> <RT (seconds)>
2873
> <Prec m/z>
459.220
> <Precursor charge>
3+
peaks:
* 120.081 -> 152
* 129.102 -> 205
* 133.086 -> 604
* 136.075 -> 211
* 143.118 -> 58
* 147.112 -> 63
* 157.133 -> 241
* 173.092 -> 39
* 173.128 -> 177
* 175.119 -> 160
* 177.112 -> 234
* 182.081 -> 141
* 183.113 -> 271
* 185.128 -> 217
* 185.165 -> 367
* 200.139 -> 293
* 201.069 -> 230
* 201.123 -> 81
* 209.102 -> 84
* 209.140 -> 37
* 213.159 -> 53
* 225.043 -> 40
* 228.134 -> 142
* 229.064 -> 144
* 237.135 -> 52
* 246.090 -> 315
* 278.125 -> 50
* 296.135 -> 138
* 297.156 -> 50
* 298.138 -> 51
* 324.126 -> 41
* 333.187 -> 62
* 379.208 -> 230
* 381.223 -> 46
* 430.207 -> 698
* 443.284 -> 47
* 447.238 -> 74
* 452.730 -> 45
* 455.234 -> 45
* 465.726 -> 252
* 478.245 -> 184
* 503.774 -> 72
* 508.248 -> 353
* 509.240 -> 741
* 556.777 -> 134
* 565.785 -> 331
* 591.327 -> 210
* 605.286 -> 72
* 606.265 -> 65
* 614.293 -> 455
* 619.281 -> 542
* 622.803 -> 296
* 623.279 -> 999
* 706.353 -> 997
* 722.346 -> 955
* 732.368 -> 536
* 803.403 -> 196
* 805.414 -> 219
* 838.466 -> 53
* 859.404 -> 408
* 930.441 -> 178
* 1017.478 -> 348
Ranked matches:
1. MNLSAHVDEFGR - 99%
Modifications: none; Theoretical neutral mass: 1374.6350 Da; Matched intensity: 57%; Order taken from the database: F10-G11
Ions assigned: 623.279 = y5, 722.346 = y6, 509.240 = y9(2+), 430.207 = y7(2+), 614.293 = y11-NH3(2+), 859.404 = y7, 508.248 = y4, 1017.478 = y9, 565.785 = y10(2+), 246.090 = b2, 622.803 = y11(2+), 200.139 = int. NL-CO, 183.113 = int. LS-H2O, 465.726 = y8(2+), 379.208 = y3, 930.441 = y8, 173.128 = int. LS-CO, 175.119 = y1, 120.081 = imm F, 229.064 = b2-NH3, 228.134 = int. NL, 296.135 = int. SAH, 556.777 = y10-H2O(2+), 209.102 = int. AH, 201.123 = int. LS, 237.135 = int. HV, 278.125 = int. SAH-H2O, 209.140 = int. HV-CO

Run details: Protease: trypsin. Recorded with HCD fragmentation (instrument: Q Exactive).